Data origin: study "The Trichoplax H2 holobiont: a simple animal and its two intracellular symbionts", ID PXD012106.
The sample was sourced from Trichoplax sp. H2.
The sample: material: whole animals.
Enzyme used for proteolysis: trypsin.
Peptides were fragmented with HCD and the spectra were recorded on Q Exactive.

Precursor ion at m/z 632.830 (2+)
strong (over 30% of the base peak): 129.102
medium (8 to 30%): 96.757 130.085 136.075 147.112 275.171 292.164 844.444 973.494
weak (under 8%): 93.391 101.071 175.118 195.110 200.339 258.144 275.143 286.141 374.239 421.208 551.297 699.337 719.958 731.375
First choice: YKELQNDVQK
Chance of being right: 99%
Molecular formula: C55H89N15O19 | Calculated monoisotopic mass: 1263.6459 Da | Backbone bonds with an ion: 7 of 9 | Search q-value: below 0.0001 | Protein match: Prefoldin subunit 6 (TRIADDRAFT_53348, B3RNZ6) | Protein positions: 23-32 | Order taken from the database: Q5-D7
Fragment annotation:
- 101.071: immonium Q
- 129.102: y1-H2O
- 130.085: y1-NH3
- 136.075: immonium Y
- 147.112: y1
- 258.144: y2-NH3
- 275.143: b2-NH3
- 275.171: y2
- 292.164: b2
- 374.239: y3
- 421.208: b3
- 551.297: y9++
- 731.375: y6
- 844.444: y7
- 973.494: y8